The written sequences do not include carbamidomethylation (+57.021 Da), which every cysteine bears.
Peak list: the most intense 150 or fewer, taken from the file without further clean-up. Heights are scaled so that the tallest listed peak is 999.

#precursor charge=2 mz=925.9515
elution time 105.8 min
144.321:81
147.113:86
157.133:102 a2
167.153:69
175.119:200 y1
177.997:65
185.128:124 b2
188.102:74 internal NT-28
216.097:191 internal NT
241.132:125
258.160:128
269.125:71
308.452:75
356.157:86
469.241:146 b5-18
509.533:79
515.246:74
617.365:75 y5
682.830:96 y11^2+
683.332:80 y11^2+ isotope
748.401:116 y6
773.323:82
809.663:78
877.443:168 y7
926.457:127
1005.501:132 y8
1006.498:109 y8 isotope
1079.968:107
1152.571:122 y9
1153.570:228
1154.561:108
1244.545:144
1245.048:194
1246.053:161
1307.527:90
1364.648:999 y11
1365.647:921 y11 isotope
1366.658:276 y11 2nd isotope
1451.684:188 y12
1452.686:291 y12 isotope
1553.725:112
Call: LANTSPDFQEMSLLER [very high, 99%]
Elemental formula: C79H127N21O28S
Monoisotopic mass: 1849.8880 Da
Precursor mass error: +0.2 ppm
Explained intensity: 65%
Bonds covered: 9 of 15
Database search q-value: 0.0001
From protein: SAC1 like phosphatidylinositide phosphatase a (SACM1L, A0A671VH13)
Protein's organism: Sparus aurata
Measured neutral mass: 1849.888 Da

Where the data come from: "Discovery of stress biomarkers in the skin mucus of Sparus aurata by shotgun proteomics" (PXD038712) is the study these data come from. organism=Sparus aurata. Gilthead seabream were exposed to mild and more intense levels of different stressors (overcrowding, repeated net-handling, hypoxia) in triplicate tanks, with four fish per tank sampled. Skin mucus proteomes were profiled by shotgun proteomics to find minimally invasive stress biomarkers and stress-related pathway changes. Sample conditions: material: skin mucus; treatment: hypoxia. The proteins had been digested by trypsin. For these measurements the instrument was Q Exactive.